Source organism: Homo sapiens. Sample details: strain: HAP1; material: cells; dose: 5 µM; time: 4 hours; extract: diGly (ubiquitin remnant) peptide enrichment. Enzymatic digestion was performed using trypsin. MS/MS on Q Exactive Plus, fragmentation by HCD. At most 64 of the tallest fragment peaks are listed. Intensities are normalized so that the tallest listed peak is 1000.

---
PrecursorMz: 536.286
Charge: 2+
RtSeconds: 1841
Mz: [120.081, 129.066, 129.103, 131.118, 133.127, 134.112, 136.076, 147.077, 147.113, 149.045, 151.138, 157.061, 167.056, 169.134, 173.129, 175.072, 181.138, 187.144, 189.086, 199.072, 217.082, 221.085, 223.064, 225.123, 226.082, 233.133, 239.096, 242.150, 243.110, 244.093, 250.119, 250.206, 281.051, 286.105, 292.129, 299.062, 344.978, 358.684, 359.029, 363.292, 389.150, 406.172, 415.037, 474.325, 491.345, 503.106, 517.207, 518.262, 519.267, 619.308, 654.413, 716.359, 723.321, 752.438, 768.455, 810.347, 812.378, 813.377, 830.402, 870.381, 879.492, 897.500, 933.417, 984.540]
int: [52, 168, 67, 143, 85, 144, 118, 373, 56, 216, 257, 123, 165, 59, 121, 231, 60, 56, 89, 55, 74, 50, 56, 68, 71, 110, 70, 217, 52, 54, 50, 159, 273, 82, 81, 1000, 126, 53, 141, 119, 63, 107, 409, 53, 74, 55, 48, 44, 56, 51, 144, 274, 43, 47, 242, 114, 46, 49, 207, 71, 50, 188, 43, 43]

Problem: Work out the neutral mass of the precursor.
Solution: 1070.557 Da, i.e. (m/z − 1.00728) × 2.

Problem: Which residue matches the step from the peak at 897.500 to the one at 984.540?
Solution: The residue matching the gap of 87.040 is serine (S), residue mass 87.032.

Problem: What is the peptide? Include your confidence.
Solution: SSENYQIVK[Label:2H(4)] (confidence 0.99)

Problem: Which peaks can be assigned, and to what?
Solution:
  147.077 a2
  151.138 y1
  768.455 y6
  175.072 b2
  897.500 y7
  250.206 y2
  134.112 y1-NH3
  654.413 y5
  157.061 b2-H2O
  363.292 y3
  136.076 imm Y
  406.172 internal NYQ
  133.127 y1-H2O
  286.105 b3-H2O
  491.345 y4
  474.325 y4-NH3
  879.492 y7-H2O
  984.540 y8

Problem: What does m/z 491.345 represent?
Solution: The signal at m/z 491.345 corresponds to y4, namely the last 4 residues (QIVK), charge 1+.

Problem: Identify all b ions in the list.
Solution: b2.